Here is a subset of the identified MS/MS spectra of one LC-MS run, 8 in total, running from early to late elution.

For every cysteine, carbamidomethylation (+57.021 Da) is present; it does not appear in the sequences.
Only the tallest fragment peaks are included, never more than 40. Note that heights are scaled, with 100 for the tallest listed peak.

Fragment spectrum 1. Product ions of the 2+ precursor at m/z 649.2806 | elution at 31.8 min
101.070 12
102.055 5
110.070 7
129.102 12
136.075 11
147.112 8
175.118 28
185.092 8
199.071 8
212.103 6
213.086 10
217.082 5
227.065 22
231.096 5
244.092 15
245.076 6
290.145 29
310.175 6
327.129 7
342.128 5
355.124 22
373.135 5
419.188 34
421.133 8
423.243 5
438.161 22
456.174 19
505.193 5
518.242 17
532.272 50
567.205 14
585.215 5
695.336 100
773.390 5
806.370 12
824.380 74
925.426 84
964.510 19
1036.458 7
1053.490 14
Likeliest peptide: EDQTEYLEDR
Certainty: almost certain, 99%
Identified fragments: 175.12 y(1) | 290.15 y(2) | 419.19 y(3) | 532.27 y(4) | 695.34 y(5) | 824.38 y(6) | 925.43 y(7) | 1053.49 y(8) | 245.08 b(2) | 373.14 b(3) | 806.37 y(6)-H2O | 1036.46 y(8)-NH3 | 518.24 y(8)-H2O^2 | 227.07 b(2)-H2O | 355.12 b(3)-H2O | 456.17 b(4)-H2O | 585.22 b(5)-H2O | 102.06 a(1) | 217.08 a(2) | 213.09 int(TE-H2O) | 231.10 int(TE) | 244.09 int(DQ) | 101.07 Imm-Q | 136.08 Imm-Y

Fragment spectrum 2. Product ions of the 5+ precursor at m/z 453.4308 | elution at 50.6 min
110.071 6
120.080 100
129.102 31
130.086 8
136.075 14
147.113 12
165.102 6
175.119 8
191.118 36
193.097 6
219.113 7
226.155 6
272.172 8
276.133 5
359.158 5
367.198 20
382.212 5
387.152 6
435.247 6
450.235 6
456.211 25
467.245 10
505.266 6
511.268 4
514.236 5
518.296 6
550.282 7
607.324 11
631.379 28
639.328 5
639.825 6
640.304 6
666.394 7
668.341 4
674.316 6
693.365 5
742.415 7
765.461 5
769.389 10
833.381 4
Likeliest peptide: AFPKDDPSKPPHLTAFM(+15.99)GYK
Certainty: highly likely, 90%
Identified fragments: 147.11 y(1) | 367.20 y(3) | 514.24 y(4) | 833.38 y(7) | 639.33 y(11)^2 | 219.11 b(2) | 674.32 b(6) | 511.27 b(14)^3 | 129.10 y(1)-H2O | 130.09 y(1)-NH3 | 450.24 y(4)-CH4SO | 668.34 y(6)-CH4SO | 769.39 y(7)-CH4SO | 607.32 y(11)-CH4SO^2 | 191.12 a(2) | 226.16 int(PK) | 359.16 int(KDD) | 456.21 int(PKDD) | 110.07 Imm-H | 120.08 Imm-F | 136.08 Imm-Y | 639.83 y(11)^2 M+1

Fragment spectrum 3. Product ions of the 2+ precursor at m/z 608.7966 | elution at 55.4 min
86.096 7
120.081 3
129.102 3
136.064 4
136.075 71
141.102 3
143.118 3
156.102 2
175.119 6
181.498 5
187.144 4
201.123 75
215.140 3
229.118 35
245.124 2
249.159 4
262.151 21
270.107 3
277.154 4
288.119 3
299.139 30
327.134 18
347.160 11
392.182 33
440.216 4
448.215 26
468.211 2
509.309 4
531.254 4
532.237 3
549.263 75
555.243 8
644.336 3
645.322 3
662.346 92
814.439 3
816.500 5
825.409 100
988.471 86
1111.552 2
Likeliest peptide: DIYYITGESR
Certainty: almost certain, 99%
Identified fragments: 175.12 y(1) | 262.15 y(2) | 448.22 y(4) | 549.26 y(5) | 662.35 y(6) | 825.41 y(7) | 988.47 y(8) | 229.12 b(2) | 392.18 b(3) | 555.24 b(4) | 245.12 y(2)-NH3 | 531.25 y(5)-H2O | 532.24 y(5)-NH3 | 644.34 y(6)-H2O | 645.32 y(6)-NH3 | 201.12 a(2) | 187.14 int(IT-CO) | 215.14 int(IT) | 249.16 int(IY-CO) | 270.11 int(TGE-H2O) | 277.15 int(IY) | 288.12 int(TGE) | 299.14 int(YY-CO) | 327.13 int(YY) | 440.22 int(IYY) | 86.10 Imm-L/I | 136.08 Imm-Y

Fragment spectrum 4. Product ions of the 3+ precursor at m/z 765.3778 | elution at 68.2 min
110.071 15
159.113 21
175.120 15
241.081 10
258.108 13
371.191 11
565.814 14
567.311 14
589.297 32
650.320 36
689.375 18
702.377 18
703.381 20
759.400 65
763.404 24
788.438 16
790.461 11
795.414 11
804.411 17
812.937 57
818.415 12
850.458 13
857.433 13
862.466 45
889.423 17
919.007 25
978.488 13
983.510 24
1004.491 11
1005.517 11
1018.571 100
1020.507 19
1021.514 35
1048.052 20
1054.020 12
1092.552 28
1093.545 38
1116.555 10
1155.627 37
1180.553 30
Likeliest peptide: QEITIQSSGGLSDSQIEQM(+15.99)VK
Certainty: highly likely, 90%
Identified fragments: 650.32 y(5) | 763.40 y(6) | 978.49 y(8) | 1180.55 y(10) | 258.11 b(2) | 371.19 b(3) | 1116.56 y(10)-CH4SO | 241.08 b(2)-NH3 | 567.31 b(5)-H2O

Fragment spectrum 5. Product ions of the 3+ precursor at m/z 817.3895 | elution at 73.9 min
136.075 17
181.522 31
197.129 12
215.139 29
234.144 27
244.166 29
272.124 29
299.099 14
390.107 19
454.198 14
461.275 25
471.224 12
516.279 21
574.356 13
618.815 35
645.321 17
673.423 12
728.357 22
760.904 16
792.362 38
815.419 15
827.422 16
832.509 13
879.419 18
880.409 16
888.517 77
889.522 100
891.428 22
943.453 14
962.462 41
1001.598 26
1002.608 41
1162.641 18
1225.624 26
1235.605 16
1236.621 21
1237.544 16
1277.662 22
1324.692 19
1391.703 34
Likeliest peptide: GDVVGIDLGTTNSCVAVM(+15.99)EGSQPK
Certainty: highly likely, 90%
Identified fragments: 244.17 y(2) | 516.28 y(5) | 645.32 y(6) | 792.36 y(7) | 891.43 y(8) | 962.46 y(9) | 272.12 b(3) | 728.36 y(7)-CH4SO

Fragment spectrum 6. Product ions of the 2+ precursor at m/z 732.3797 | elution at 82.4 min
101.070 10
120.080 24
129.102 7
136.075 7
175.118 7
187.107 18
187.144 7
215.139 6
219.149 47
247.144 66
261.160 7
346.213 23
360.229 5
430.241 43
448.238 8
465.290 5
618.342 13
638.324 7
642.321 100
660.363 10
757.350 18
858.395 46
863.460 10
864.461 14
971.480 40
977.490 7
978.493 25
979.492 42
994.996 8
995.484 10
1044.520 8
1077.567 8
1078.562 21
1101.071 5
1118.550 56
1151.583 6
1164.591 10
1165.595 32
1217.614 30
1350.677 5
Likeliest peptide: FVVFLTDPDAPSR
Certainty: almost certain, 99%
Identified fragments: 175.12 y(1) | 430.24 y(4) | 642.32 y(6) | 757.35 y(7) | 858.40 y(8) | 971.48 y(9) | 1118.55 y(10) | 1217.61 y(11) | 247.14 b(2) | 346.21 b(3) | 219.15 a(2) | 187.14 int(LT-CO) | 215.14 int(LT) | 261.16 int(FL) | 360.23 int(VFL) | 120.08 Imm-F

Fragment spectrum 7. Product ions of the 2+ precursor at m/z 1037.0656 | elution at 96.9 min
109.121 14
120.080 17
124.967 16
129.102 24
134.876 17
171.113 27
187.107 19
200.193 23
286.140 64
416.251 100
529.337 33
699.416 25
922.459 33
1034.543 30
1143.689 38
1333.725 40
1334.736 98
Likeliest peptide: GIDVQQVSLVINYDLPATK
Certainty: highly likely, 90%
Identified fragments: 416.25 y(4) | 529.34 y(5) | 1034.54 y(9) | 1333.73 y(12) | 171.11 b(2) | 286.14 b(3) | 129.10 y(1)-H2O | 187.11 int(VS)

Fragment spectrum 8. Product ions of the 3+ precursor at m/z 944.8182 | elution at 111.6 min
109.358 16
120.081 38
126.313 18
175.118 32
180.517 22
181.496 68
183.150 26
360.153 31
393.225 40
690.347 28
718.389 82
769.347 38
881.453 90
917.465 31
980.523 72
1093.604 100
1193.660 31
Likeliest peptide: FFCTNVASGGLAGASSLVIVYPLDFAR
Certainty: highly likely, 90%
Identified fragments: 175.12 y(1) | 393.23 y(3) | 718.39 y(6) | 881.45 y(7) | 980.52 y(8) | 1093.60 y(9) | 120.08 Imm-F

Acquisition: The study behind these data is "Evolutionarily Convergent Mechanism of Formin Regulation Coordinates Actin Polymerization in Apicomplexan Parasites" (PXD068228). The sample analysed here came from Toxoplasma gondii ME49. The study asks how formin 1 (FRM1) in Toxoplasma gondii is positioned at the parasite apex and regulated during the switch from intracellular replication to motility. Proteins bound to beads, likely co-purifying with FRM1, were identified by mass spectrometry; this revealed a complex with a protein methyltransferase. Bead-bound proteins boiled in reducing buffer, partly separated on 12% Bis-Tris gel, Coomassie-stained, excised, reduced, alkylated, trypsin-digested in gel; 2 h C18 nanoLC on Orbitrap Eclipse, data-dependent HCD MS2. The peptides come from proteins digested with trypsin. For these measurements the instrument was Orbitrap Eclipse.